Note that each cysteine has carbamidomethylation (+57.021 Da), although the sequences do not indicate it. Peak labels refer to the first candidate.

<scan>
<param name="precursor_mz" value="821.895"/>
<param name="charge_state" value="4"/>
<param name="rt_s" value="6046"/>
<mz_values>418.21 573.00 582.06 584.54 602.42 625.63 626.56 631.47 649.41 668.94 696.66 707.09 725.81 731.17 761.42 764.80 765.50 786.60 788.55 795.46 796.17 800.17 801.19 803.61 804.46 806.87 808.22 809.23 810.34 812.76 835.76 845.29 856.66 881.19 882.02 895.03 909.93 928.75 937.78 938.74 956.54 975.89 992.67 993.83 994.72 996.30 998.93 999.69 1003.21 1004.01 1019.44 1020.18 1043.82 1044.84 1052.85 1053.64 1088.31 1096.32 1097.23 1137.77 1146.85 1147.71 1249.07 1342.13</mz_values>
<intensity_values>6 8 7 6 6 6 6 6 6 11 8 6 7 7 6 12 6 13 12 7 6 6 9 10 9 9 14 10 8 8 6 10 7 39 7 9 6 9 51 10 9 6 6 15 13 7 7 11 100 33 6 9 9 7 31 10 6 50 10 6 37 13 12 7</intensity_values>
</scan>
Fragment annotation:
418.21: b3
602.42: b5
761.42: y7
764.80: y21+++
845.29: b8
881.19: y16++
895.03: y25+++
937.78: y17++
1003.21: y18++
1019.44: y9
1052.85: y19++
1096.32: y20++
1146.85: y21++
1249.07: y23++
Best match: CKEAIDAGFTSVMIDASHSPFEENVATTKK with an M+1 precursor
ID confidence: less likely, 30%
Could also be: CKEAIDAGFTSVMIDASHSPFEEN[Deamidated]VATTKK [less likely, 15%]
The 1 Da shift has two readings: isotope or deamidation.
Neutral mass: 3283.551 Da (M+1 peak)

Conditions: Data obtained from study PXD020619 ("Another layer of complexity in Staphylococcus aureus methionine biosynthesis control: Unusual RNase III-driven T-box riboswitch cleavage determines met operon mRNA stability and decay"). Species sampled: Staphylococcus aureus subsp. aureus str. Newman. Cleaved with trypsin. Fragmentation | CID. Expect fragment mass errors of up to 0.5 m/z.